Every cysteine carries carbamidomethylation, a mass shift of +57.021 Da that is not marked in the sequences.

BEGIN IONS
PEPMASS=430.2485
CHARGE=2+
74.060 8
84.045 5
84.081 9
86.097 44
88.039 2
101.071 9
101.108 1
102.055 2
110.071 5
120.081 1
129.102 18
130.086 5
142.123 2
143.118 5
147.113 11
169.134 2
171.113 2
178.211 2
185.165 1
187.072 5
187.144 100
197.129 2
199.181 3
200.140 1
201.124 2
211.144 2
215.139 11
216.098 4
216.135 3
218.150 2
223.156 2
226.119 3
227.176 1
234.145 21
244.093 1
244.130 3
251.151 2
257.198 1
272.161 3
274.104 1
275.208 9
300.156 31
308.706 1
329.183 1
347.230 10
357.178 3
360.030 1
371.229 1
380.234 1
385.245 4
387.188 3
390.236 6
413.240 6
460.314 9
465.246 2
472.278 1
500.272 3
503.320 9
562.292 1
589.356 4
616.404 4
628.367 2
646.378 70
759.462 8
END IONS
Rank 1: [Acetyl]-NSLLN[Deamidated]KK
Confidence: high, 99%
Mods: acetylation on the N-terminus and deamidation on N5
Formula: C37H66N10O13
Share of listed intensity explained: 25%
Backbone bonds with an ion: 5 of 6
Observed mass: 858.482 Da
Fragment matches:
| m/z | ion |
|---|---|
| 84.081 | immonium K-NH3 |
| 86.097 | immonium L/I |
| 101.108 | immonium K |
| 129.102 | y1-H2O+ |
| 130.086 | y1-NH3+ |
| 147.113 | y1+ |
| 216.098 | a2+ |
| 244.093 | b2+ |
| 257.198 | y2-H2O+ |
| 275.208 | y2+ |
| 308.706 | y5++ |
| 329.183 | a3+ |
| 357.178 | b3+ |
| 390.236 | y3+ |
| 503.320 | y4+ |
| 616.404 | y5+ |

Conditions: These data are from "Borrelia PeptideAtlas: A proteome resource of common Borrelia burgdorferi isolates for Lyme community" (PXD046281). The sample is from Borreliella burgdorferi. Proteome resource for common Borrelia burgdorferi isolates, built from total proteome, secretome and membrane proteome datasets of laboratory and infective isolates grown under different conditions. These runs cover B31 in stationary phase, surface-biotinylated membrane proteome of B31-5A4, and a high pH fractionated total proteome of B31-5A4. Sample details: run type: fraction series; strain: B31-5A4; extract: total proteome, high pH reversed-phase fractionation; fraction: fraction 13.